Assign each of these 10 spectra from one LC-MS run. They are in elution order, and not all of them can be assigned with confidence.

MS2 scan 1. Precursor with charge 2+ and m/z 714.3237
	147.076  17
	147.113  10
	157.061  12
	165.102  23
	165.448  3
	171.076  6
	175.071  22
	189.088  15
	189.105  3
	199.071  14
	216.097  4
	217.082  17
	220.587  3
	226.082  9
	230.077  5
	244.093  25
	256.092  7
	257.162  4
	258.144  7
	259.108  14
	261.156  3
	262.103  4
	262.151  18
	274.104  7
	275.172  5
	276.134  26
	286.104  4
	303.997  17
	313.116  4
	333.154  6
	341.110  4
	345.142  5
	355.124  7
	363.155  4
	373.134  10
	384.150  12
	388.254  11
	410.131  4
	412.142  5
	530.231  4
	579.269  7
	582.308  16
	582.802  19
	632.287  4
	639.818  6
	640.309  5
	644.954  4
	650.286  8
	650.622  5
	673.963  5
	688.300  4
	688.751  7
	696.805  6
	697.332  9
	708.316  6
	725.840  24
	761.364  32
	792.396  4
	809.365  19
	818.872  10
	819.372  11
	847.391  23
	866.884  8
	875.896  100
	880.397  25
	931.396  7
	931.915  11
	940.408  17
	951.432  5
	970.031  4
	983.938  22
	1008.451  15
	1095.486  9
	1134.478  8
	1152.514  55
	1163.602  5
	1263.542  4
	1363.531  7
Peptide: FQGSGAATETTDSR [99%]
Mass error: +0.3 ppm
Residues the ladder does not order: F1-Q2, T10-D12, S13-R14
Annotation: 216.097: int. SGA | 259.108: b(2)-NH3 | 262.151: y(2) | 276.134: b(2) | 333.154: b(3) | 530.231: b(6)-H2O | 579.269: y(5) | 632.287: y(13)-NH3²⁺ | 708.316: y(6) | 809.365: y(7) | 880.397: y(8) | 951.432: y(9) | 1008.451: y(10) | 1095.486: y(11) | 1152.514: y(12) | 1263.542: y(13)-NH3

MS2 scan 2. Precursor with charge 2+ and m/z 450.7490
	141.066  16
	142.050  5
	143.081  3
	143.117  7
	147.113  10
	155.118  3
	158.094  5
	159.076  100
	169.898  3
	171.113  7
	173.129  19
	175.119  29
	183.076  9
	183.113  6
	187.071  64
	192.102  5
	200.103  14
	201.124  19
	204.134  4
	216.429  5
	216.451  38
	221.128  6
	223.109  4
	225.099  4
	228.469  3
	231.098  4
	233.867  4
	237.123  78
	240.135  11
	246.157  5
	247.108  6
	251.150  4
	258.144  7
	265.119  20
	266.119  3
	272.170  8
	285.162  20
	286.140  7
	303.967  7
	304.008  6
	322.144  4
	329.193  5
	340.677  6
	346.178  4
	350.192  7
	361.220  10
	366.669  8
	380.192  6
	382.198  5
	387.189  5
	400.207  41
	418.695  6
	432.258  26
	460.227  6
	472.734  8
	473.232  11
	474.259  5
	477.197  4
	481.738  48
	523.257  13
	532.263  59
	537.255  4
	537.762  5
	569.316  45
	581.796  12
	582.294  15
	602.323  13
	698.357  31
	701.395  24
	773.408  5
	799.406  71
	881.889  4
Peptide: AQVQVEAR [90%]
Mass error: +1.1 ppm
Residues the ladder does not order: A1-Q2, V5-E6
Annotation: 158.094: y(1)-NH3 | 175.119: y(1) | 183.076: b(2)-NH3 | 200.103: b(2) | 246.157: y(2) | 474.259: y(4) | 602.323: y(5) | 701.395: y(6)

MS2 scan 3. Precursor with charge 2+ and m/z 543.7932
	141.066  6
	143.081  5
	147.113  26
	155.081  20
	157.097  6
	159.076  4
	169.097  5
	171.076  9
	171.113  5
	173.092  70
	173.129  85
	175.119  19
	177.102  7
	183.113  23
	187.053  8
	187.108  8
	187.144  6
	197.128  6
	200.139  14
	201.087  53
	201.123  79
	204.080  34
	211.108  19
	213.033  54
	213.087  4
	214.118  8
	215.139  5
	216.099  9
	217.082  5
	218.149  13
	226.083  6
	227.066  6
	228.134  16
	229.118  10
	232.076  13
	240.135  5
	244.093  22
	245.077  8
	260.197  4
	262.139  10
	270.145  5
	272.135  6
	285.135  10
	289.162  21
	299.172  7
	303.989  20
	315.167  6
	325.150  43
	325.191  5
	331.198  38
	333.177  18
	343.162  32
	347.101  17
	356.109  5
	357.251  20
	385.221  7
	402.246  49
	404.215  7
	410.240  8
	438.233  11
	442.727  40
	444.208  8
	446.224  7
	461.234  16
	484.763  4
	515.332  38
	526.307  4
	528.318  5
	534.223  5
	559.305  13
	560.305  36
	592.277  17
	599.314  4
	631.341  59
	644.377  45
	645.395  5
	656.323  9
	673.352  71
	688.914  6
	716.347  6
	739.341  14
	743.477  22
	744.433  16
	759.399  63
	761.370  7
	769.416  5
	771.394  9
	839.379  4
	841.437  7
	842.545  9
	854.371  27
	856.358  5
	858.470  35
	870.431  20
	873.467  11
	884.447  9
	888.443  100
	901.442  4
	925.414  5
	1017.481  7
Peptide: EVNLAVQDAK [99%]
Mass error: +0.1 ppm
Residues the ladder does not order: E1-V2
Annotation: 147.113: y(1) | 200.139: y(2)-H2O | 201.123: a(2) | 211.108: b(2)-H2O | 218.149: y(2) | 229.118: b(2) | 299.172: int. NLA | 315.167: a(3) | 325.150: b(3)-H2O | 333.177: y(3) | 343.162: b(3) | 438.233: b(4)-H2O | 444.208: y(4)-NH3 | 461.234: y(4) | 560.305: y(5) | 631.341: y(6) | 744.433: y(7) | 841.437: y(8)-NH3 | 858.470: y(8)
Another precursor seems to contribute: C(cam)ADFGMAADK (2+, m/z 543.22): 232.076: b(2) | 262.139: y(2) | 347.101: b(3) | 404.215: y(4) | 592.277: y(6) | 739.341: y(7) | 854.371: y(8) | 925.414: y(9)

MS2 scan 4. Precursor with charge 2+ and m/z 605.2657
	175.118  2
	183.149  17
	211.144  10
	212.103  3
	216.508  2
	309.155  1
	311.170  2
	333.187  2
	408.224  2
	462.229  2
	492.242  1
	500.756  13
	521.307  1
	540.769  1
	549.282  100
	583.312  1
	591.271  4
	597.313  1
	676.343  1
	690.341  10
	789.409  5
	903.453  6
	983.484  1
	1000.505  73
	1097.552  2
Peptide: GDM(ox)DVSVPSMR [60%]
Annotation: 175.118: y(1) | 676.343: y(6)
Another precursor seems to contribute: LPPNVVEESAR (2+, m/z 605.83): 211.144: b(2) | 333.187: y(3) | 462.229: y(4) | 521.307: b(5) | 591.271: y(5) | 690.341: y(6) | 789.409: y(7) | 903.453: y(8) | 1000.505: y(9) | 1097.552: y(10)

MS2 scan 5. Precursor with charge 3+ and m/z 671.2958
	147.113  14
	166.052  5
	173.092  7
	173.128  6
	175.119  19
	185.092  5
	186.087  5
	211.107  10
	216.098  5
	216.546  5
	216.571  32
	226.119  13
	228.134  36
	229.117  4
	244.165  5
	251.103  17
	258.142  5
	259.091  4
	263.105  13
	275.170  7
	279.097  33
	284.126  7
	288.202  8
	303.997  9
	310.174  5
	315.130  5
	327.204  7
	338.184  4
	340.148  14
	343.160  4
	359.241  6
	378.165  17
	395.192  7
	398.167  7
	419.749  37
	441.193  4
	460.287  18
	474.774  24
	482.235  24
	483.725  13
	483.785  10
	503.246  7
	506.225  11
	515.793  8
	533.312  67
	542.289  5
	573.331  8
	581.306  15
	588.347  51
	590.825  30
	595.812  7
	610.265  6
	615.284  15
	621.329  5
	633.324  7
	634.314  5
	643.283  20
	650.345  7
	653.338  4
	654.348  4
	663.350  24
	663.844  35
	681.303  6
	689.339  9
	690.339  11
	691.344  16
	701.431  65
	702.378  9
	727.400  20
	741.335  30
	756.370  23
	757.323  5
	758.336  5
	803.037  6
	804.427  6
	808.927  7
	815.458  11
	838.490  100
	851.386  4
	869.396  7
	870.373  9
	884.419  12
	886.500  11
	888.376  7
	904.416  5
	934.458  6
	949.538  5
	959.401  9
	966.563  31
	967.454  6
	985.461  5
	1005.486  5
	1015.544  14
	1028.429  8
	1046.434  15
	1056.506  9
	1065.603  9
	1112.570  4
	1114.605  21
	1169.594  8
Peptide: DGTAGAHFMASPQC(cam)VGYSR [90%]
Mass error: -1.0 ppm
Residues the ladder does not order: D1-H7, G16-S18
Annotation: 175.119: y(1) | 482.235: y(4) | 483.725: y(8)²⁺ | 581.306: y(5) | 610.265: b(7) | 741.335: y(6) | 757.323: b(8) | 851.386: y(7)-H2O | 869.396: y(7) | 870.373: b(9)-H2O | 888.376: b(9) | 959.401: b(10) | 1028.429: b(11)-H2O | 1046.434: b(11)
Another precursor seems to contribute: VQVEAIEGGALQK (2+, m/z 671.37): 147.113: y(1) | 228.134: b(2) | 275.170: y(2) | 327.204: b(3) | 702.378: y(7) | 815.458: y(8) | 886.500: y(9) | 1015.544: y(10) | 1114.605: y(11)

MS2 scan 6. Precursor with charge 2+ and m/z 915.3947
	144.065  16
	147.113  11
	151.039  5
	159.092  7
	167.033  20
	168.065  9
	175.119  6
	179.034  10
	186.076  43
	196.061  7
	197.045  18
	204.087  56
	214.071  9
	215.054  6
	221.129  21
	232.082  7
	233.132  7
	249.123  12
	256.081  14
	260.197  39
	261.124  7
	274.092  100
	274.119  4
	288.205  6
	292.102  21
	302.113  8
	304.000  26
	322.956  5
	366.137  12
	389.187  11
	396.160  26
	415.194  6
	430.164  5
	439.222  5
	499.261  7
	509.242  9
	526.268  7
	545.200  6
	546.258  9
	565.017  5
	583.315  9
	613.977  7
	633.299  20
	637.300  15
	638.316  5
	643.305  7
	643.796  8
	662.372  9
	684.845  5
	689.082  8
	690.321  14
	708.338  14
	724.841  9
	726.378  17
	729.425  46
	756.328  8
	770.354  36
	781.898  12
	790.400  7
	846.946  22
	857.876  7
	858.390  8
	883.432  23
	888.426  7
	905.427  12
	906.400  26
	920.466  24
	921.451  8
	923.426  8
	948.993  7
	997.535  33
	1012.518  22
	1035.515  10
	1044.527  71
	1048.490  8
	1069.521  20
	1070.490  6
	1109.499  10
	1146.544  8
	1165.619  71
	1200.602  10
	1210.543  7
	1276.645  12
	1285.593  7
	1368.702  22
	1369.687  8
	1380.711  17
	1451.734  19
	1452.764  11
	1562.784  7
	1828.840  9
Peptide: DWQDSEWIHSGEAGGR [90%]
Mass error: -0.9 ppm
Residues the ladder does not order: S5-E6, G11-G15
Annotation: 159.092: immonium W | 175.119: y(1) | 274.119: a(2) | 302.113: b(2) | 430.164: b(3) | 545.200: b(4) | 546.258: y(6) | 633.299: y(7) | 643.305: y(12)²⁺ | 756.328: y(14)-NH3²⁺ | 770.354: y(8) | 857.876: y(15)²⁺ | 883.432: y(9) | 906.400: parent-H2O²⁺ | 1069.521: y(10) | 1285.593: y(12)

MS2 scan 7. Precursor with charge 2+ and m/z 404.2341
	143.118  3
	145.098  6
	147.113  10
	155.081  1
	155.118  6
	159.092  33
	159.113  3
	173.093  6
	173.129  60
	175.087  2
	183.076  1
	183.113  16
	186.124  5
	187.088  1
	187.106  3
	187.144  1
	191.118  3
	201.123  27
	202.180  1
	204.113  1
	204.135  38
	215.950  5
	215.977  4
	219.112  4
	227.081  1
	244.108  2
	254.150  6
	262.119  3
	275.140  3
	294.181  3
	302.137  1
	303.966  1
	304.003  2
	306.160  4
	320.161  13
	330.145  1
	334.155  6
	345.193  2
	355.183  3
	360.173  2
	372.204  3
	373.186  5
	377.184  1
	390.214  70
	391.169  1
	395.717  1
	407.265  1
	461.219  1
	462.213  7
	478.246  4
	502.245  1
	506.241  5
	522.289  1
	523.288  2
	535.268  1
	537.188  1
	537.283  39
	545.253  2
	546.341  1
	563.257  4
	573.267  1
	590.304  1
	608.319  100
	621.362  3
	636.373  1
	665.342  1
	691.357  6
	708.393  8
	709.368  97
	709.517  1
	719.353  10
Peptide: VSVDIFK [90%]
Mass error: -0.2 ppm
Residues the ladder does not order: none
Annotation: 147.113: y(1) | 159.113: a(2) | 187.106: b(2) | 294.181: y(2) | 395.717: parent-NH3²⁺ | 407.265: y(3) | 522.289: y(4) | 621.362: y(5) | 691.357: y(6)-NH3 | 708.393: y(6)

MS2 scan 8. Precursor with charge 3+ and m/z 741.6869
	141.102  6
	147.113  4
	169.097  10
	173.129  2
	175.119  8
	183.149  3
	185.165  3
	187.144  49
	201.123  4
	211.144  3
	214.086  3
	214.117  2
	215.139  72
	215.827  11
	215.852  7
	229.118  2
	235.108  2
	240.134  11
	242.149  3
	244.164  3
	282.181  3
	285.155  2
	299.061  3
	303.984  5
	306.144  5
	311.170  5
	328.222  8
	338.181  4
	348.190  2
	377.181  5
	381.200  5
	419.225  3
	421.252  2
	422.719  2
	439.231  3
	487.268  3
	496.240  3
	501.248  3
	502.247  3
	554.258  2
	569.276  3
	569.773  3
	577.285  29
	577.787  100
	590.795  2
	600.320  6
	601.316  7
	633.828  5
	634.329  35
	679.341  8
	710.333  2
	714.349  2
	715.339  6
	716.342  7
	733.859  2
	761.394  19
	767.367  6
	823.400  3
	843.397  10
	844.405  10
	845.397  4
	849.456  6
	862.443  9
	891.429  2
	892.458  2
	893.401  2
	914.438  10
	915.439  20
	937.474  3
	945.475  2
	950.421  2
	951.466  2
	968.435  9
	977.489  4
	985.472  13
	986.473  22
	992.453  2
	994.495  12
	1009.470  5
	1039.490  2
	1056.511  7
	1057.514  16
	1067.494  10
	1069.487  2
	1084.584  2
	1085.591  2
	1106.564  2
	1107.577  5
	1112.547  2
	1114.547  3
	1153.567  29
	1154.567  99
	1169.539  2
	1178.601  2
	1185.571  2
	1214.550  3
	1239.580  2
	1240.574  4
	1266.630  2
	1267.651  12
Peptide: VISEHGESEVFM(ox)TPQDFVR [90%]
Mass error: +3.4 ppm
Residues the ladder does not order: V1-E9, P14-D16, F17-V18
Annotation: 175.119: y(1) | 185.165: a(2) | 282.181: b(3)-H2O | 381.200: y(6)²⁺ | 421.252: y(3) | 422.719: y(7)-H2O²⁺ | 496.240: y(8)-H2O²⁺ | 569.773: y(9)-H2O²⁺ | 761.394: y(6) | 862.443: y(7) | 893.401: b(16)-NH3²⁺ | 945.475: y(8)-CH4SO | 950.421: b(9)-H2O | 968.435: b(9) | 992.453: y(8)-NH3 | 1009.470: y(8) | 1067.494: b(10) | 1214.550: b(11)
Another precursor seems to contribute: TILPAAAQDVYYR (2+, m/z 740.89): 215.139: b(2) | 328.222: b(3) | 338.181: y(2) | 501.248: y(3) | 715.339: y(5) | 843.397: y(6) | 914.438: y(7) | 985.472: y(8) | 1056.511: y(9) | 1153.567: y(10)

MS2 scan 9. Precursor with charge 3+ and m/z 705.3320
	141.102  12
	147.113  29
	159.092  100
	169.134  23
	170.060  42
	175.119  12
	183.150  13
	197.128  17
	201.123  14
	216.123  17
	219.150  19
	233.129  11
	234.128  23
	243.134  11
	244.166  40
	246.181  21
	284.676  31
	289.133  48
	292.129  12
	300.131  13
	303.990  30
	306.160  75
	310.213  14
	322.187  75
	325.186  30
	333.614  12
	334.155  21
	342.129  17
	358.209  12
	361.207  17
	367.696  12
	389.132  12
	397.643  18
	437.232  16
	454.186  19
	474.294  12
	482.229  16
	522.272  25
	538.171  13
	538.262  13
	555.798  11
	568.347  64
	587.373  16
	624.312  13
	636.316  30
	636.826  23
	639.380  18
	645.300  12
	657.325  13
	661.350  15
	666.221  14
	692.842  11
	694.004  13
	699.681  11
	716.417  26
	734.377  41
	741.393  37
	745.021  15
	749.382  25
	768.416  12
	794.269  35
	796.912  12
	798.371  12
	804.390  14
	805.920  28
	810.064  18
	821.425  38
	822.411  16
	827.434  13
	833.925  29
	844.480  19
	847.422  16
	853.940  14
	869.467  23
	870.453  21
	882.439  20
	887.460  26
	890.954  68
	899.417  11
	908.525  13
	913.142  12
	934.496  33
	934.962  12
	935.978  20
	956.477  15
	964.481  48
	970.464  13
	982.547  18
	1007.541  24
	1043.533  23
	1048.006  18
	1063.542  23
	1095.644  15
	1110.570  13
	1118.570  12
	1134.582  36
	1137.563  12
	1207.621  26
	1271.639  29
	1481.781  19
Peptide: DM(ox)M(ox)QQQLAEYQELLDVK [90%]
Mass error: +1.6 ppm
Residues the ladder does not order: D1-Q4, A8-E9
Annotation: 147.113: y(1) | 246.181: y(2) | 361.207: y(3) | 474.294: y(4) | 538.171: b(4) | 587.373: y(5) | 666.221: b(5) | 716.417: y(6) | 794.269: b(6) | 844.480: y(7) | 1007.541: y(8) | 1118.570: y(9)-H2O | 1207.621: y(10)
Another precursor seems to contribute: WFNGQPIHAELSPVTDFR (3+, m/z 705.35): 175.119: y(1) | 322.187: y(2) | 334.155: b(2) | 538.262: y(4) | 934.496: y(8) | 1063.542: y(9) | 1134.582: y(10) | 1271.639: y(11) | 1481.781: y(13)

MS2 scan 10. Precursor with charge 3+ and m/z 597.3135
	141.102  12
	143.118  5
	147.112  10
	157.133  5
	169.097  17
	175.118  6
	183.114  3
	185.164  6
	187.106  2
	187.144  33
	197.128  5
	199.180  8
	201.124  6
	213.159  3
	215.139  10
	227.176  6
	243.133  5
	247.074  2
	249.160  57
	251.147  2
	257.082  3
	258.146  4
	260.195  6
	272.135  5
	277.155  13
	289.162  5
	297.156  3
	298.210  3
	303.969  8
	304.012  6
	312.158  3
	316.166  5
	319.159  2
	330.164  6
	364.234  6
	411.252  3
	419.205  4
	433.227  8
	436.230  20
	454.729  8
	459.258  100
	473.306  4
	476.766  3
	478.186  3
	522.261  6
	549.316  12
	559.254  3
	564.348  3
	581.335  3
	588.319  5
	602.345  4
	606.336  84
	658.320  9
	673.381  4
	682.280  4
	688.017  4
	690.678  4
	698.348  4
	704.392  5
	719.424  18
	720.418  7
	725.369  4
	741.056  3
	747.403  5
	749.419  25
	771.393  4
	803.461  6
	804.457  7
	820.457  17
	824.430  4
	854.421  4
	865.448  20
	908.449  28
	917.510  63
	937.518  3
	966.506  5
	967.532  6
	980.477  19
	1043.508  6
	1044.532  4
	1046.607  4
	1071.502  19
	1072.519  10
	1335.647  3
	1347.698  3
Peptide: LLHSLGGDDYLGLFNR [99%]
Mass error: +1.6 ppm
Residues the ladder does not order: S4-L5, G6-D9
Annotation: 175.118: y(1) | 199.180: a(2) | 227.176: b(2) | 258.146: int. SLG | 272.135: y(2)-NH3 | 289.162: y(2) | 364.234: b(3) | 419.205: y(3)-NH3 | 433.227: y(7)-NH3²⁺ | 436.230: y(3) | 454.729: b(9)²⁺ | 549.316: y(4) | 564.348: b(5) | 606.336: y(5) | 719.424: y(6) | 865.448: y(7)-NH3 | 908.449: b(9) | 980.477: y(8)-NH3 | 1071.502: b(10)
Another precursor seems to contribute: YLPAFENVLK (2+, m/z 597.33): 147.112: y(1) | 260.195: y(2) | 277.155: b(2) | 473.306: y(4) | 749.419: y(6) | 820.457: y(7) | 917.510: y(8)

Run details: The sample comes from Bos taurus. Experimental condition: material: testes parenchyma. The digestion used trypsin. How were the spectra acquired? On Q Exactive, using HCD.